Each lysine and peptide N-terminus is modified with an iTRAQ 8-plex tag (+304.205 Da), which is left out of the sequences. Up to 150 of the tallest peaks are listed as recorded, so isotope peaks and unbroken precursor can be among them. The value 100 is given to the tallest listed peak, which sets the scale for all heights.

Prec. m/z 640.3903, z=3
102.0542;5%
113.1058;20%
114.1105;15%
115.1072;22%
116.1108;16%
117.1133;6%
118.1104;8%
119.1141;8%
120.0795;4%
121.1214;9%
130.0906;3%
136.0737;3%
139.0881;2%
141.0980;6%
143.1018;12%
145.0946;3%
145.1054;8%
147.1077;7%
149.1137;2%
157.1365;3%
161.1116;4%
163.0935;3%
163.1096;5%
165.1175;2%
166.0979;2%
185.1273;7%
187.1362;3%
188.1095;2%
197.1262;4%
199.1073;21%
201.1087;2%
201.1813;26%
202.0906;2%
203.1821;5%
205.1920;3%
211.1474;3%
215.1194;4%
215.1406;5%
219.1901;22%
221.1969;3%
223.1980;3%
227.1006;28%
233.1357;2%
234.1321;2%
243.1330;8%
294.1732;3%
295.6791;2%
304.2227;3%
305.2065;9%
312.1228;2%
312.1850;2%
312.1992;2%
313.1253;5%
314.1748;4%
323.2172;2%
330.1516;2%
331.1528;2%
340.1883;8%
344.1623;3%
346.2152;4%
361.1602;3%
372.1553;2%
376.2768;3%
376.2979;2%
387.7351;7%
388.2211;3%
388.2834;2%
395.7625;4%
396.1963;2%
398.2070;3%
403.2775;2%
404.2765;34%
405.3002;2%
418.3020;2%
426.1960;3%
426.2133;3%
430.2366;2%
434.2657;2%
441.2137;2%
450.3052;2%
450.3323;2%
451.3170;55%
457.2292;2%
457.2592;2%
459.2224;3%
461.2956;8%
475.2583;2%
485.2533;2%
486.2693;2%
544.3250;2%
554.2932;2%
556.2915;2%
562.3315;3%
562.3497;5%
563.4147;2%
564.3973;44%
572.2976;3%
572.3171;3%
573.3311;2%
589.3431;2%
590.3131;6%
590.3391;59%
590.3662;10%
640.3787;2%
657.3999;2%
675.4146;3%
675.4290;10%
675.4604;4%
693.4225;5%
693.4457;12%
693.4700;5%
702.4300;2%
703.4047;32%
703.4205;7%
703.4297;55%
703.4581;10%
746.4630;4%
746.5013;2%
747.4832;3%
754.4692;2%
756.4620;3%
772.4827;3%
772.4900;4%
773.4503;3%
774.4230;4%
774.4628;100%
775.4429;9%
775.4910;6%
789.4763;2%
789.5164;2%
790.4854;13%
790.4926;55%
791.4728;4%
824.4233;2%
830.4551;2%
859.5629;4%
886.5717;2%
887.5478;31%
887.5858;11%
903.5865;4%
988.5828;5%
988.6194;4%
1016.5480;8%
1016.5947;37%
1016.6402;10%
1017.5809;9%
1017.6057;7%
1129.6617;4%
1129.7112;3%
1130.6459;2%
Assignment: VGELALELPEIK
Probability: 99%
Modified residues: only the fixed ones; Formula: C74[13C]14H151N19[15N]2O25; Calculated mass: 1918.1600 Da; Mass error: -5.7 ppm; Explained intensity: 59%; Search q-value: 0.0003; Neutral mass: 1918.149 Da; Order not shown by the fragments: none
Peak identities:
102.0542	Imm-E
113.1058	reporter ion
114.1105	reporter ion
115.1072	reporter ion
116.1108	reporter ion
117.1133	reporter ion
118.1104	reporter ion
119.1141	reporter ion
121.1214	reporter ion
185.1273	internal-LA
199.1073	internal-PE-CO
227.1006	internal-PE
243.1330	internal-EL
404.2765	b1
451.3170	y1
461.2956	b2
562.3497	a3
564.3973	y2
590.3391	b3
675.4290	y3-H2O
693.4457	y3
703.4297	b4
746.4630	a5
756.4620	b5-H2O
772.4900	y4-H2O
774.4628	b5
790.4926	y4
886.5717	y5-NH3
887.5478	b6
903.5865	y5
1016.5947	b7
1017.6057	b7 isotope
1129.6617	b8

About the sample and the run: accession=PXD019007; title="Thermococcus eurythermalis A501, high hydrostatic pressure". The sample analysed here came from Thermococcus eurythermalis. Recorded for this sample: strain: A501; material: cells; medium: Thermococcales rich medium; genome: CP008887-CP008888. The sample was digested using trypsin. Which instrument? TripleTOF 5600.